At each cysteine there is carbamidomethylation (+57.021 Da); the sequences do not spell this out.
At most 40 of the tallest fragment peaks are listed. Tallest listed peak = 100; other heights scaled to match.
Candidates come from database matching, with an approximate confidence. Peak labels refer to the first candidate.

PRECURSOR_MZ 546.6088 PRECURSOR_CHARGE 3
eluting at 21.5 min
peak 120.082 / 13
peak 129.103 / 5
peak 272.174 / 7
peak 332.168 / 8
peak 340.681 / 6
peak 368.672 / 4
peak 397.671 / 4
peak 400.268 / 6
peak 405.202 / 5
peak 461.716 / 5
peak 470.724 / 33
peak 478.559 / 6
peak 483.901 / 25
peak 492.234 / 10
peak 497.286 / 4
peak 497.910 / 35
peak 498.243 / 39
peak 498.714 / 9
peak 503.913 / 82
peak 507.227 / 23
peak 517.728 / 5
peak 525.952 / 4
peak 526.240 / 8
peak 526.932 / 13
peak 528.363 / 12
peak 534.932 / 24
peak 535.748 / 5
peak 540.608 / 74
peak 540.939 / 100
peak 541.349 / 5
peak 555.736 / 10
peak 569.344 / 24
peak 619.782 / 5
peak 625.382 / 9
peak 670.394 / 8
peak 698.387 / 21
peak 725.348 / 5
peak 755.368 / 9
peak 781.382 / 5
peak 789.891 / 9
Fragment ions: b2-NH3²⁺ 120.08, y1-H2O 129.10, y3 400.27, y6²⁺ 405.20, y7-H2O²⁺ 461.72, y7²⁺ 470.72, b8²⁺ 498.71, y8-H2O²⁺ 526.24, y4 528.36, prec-H2O³⁺ 540.61, prec-NH3³⁺ 540.94, a5 541.35, b9²⁺ 555.74, b5 569.34, b10²⁺ 619.78, y5-NH3 625.38, a6 670.39, b6 698.39
Leading candidate: RVALEEMENKPRK, carrying a calcium ion in place of two protons (+37.947 Da) at an undetermined site, good

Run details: Protease used: trypsin. Instrument: Orbitrap Exploris 480, HCD.